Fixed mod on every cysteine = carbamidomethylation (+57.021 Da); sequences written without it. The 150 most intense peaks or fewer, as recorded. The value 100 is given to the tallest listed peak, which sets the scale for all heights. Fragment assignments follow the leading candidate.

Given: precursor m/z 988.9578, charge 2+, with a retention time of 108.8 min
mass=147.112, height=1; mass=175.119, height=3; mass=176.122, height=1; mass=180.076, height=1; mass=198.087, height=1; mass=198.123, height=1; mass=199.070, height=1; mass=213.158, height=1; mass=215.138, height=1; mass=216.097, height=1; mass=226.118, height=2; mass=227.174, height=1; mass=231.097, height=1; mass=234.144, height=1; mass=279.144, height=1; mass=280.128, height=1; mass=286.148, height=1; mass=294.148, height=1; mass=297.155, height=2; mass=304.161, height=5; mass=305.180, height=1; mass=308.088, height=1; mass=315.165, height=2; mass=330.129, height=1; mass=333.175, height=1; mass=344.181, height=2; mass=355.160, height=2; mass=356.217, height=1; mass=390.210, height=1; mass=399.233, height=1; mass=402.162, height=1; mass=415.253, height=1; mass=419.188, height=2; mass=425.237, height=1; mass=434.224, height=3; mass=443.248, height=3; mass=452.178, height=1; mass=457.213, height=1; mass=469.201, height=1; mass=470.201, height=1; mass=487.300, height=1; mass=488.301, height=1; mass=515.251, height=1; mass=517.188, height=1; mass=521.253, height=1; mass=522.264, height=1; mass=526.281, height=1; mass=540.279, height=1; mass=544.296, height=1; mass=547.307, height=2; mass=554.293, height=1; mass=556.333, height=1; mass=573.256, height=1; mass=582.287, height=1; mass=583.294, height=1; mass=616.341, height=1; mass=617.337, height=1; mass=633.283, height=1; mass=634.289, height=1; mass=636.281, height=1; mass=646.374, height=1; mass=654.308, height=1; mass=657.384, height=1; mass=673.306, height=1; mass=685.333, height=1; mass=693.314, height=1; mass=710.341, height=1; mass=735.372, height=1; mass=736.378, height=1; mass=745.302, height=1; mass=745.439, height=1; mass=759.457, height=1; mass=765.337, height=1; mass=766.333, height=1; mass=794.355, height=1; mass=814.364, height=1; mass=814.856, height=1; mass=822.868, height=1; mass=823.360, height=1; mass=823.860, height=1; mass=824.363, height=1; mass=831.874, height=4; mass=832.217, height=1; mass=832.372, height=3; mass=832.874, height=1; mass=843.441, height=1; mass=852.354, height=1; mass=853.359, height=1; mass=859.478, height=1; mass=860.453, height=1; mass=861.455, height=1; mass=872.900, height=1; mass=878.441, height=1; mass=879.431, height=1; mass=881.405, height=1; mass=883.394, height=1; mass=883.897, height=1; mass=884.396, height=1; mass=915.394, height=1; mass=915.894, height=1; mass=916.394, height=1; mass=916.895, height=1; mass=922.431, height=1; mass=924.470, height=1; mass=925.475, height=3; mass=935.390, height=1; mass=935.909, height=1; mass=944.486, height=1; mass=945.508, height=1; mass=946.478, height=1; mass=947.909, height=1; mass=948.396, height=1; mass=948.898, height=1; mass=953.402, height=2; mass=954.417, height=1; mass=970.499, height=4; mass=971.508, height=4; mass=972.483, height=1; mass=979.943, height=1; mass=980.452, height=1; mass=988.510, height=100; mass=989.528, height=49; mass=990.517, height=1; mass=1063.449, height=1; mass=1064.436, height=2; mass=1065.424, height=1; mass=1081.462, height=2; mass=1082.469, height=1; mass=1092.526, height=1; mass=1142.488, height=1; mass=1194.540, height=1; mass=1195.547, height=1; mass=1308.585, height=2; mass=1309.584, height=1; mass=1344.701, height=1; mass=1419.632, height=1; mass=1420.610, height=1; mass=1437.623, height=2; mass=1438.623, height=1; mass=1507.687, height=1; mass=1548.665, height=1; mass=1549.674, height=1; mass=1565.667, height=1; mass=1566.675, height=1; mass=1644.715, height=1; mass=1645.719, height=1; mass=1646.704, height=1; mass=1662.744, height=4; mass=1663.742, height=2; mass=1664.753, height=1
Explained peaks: 147.11 -> y1, 234.14 -> y2, 305.18 -> y3, 434.22 -> y4, 521.25 -> y5, 636.28 -> y6, 852.35 -> y8, 953.40 -> y9, 1081.46 -> y10, 1194.54 -> y11, 1308.59 -> y12, 1437.62 -> y13, 1662.74 -> y15, 831.87 -> y15^2, 881.41 -> y16^2, 216.10 -> b2, 315.17 -> b3, 540.28 -> b5, 935.39 -> y9-18, 1063.45 -> y10-18, 1064.44 -> y10-17, 1420.61 -> y13-17, 1548.67 -> y14-17, 1644.72 -> y15-18, 822.87 -> y15-18^2, 823.36 -> y15-17^2, 872.90 -> y16-17^2, 198.09 -> b2-18, 199.07 -> b2-17, 297.16 -> b3-18, 522.26 -> b5-18, 878.44 -> b8-18, 979.94 -> precursor-18^2, 198.12 -> internal PQ-28, 226.12 -> internal PQ, 355.16 -> internal PQE, 469.20 -> internal PQEN, 582.29 -> internal PQENI, 710.34 -> internal PQENIQ, 470.20 -> internal PQEN iso1, 583.29 -> internal PQENI iso1, 823.86 -> y15-17^2 iso1, 824.36 -> y15-17^2 iso2, 832.37 -> y15^2 iso1, 832.87 -> y15^2 iso2, 853.36 -> y8 iso1, 980.45 -> precursor-18^2 iso1, 1082.47 -> y10 iso1, 1195.55 -> y11 iso1, 1309.58 -> y12 iso1, 1438.62 -> y13 iso1, 1549.67 -> y14-17 iso1, 1645.72 -> y15-18 iso1, 1663.74 -> y15 iso1, 1664.75 -> y15 iso2
Putative peptide: QSVPQENIQTSEDSEASK, probability 0.99
Monoisotopic mass: 1975.8971 Da
Error: +2.0 ppm
Explained intensity: 22%
Backbone bonds with an ion: 14 of 17
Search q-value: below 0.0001
From protein: Uncharacterized protein acin1a isoform X1 (acin1a, A0A8M2BIJ9)
Location: 1175-1192
Precursor neutral mass: 1975.901 Da

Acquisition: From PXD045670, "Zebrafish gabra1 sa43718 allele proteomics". The origin of the sample is Danio rerio. Sample conditions: material: whole brain homogenate. Enzymatic digestion was performed using trypsin. MS instrument: Q Exactive.